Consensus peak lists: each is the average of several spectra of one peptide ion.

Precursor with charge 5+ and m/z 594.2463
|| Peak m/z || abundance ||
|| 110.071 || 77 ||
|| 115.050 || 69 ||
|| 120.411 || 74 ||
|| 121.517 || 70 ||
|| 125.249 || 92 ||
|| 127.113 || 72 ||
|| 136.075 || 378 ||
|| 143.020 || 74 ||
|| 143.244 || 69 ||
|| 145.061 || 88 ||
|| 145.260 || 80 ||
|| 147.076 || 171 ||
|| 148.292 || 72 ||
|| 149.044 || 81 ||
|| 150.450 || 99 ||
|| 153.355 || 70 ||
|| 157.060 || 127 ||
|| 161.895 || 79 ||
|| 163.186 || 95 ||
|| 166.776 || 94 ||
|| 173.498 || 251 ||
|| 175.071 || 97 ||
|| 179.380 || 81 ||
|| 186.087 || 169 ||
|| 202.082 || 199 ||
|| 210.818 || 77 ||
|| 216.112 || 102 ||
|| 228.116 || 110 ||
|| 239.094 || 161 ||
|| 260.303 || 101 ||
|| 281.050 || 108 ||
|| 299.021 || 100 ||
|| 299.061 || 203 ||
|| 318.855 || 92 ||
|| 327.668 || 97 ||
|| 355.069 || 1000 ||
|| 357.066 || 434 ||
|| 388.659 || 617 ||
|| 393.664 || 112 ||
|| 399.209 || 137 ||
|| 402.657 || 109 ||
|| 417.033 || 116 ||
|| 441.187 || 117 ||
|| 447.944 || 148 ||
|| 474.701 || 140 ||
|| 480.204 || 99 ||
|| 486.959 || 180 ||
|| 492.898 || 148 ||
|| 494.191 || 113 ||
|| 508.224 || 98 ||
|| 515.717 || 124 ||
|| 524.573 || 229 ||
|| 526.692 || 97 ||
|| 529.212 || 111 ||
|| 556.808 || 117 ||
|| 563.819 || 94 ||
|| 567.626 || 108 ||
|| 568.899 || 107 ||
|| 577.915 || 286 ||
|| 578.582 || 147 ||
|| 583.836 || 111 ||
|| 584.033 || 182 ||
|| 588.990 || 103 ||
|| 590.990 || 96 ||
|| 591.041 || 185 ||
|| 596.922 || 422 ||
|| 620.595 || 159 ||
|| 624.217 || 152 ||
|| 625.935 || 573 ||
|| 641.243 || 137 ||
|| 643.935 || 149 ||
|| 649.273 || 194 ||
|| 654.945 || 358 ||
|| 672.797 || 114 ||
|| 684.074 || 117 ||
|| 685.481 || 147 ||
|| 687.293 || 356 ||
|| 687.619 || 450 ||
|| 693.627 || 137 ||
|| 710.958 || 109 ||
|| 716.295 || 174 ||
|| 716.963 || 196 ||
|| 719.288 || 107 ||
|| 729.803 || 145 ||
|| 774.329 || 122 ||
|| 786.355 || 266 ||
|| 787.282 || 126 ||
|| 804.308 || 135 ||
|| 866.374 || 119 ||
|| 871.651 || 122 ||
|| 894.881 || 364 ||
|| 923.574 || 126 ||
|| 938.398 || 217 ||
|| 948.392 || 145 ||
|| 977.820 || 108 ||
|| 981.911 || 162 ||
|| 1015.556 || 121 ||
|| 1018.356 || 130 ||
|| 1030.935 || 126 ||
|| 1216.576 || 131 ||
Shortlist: {"QSHAC(cam)GYSNSSGC(cam)GRPQNASSSC(cam)QSHR": "90%"}
Calculated mass: 2966.1951 Da
Matched intensity: 31%
Order taken from the database: Q1-G6, S8-N9, G14-A19, C23-Q24, S25-R27
Matched peaks: 110.071 is immonium H, 136.075 is immonium Y, 399.209 is y3, 402.657 is b7^2+, 474.701 is y8^2+, 494.191 is b9-H2O^2+, 524.573 is y14^3+, 577.915 is y15^3+, 596.922 is y16^3+, 624.217 is b6-NH3, 625.935 is y17^3+, 641.243 is b6, 654.945 is y18^3+, 687.293 is y5, 774.329 is y6, 786.355 is y14^2+, 787.282 is b7-NH3, 804.308 is b7, 866.374 is y15^2+, 894.881 is y16^2+, 938.398 is y17^2+, 948.392 is y8, 981.911 is y18^2+

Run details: Sample species: Homo sapiens. The method of fragmentation was HCD.